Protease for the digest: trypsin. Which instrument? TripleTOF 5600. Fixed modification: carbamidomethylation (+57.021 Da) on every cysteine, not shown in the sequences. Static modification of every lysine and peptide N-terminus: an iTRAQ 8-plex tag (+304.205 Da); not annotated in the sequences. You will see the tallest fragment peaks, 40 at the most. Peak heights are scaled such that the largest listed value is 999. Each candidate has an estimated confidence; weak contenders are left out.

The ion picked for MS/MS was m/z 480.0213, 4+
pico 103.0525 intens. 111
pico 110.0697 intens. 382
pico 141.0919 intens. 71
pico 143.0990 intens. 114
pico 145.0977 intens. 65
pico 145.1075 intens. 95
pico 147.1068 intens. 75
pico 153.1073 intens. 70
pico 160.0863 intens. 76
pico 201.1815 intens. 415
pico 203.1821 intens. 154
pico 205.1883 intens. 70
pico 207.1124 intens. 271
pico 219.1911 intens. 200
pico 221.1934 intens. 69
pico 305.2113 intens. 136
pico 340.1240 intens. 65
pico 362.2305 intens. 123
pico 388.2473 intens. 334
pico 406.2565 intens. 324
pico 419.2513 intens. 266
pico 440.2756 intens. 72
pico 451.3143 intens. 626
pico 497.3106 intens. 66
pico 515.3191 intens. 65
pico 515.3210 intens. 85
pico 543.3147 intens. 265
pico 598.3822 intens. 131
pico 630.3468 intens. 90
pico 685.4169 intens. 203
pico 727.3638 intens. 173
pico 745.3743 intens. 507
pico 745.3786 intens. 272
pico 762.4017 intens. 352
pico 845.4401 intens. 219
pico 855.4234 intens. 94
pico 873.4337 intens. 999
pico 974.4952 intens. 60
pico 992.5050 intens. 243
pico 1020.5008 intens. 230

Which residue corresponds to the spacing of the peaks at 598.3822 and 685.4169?
Gap 87.0347: serine (S), residue mass 87.0320.

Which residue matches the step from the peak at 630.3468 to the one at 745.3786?
Difference 115.0318, in line with aspartate (D) (residue mass 115.0269).

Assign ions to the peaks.
imm H 110.0697, intact tag 305.2113, int HSD 340.1240, b1 406.2565, y5-18(2+) 440.2756, y1 451.3143, a2 515.3210, b2 543.3147, y2 598.3822, b3 630.3468, y3 685.4169, b4-18 727.3638, b4 745.3786, a5 845.4401, b5-18 855.4234, b5 873.4337, a6 992.5050, b6 1020.5008

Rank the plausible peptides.
THSDQFLVSFK, confident, 99%

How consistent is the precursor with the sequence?
The m/z should be 480.0227 in theory, so the error is -2.9 ppm.

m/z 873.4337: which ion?
m/z 873.4337 represents b5, namely the first 5 residues (THSDQ), charge 1+.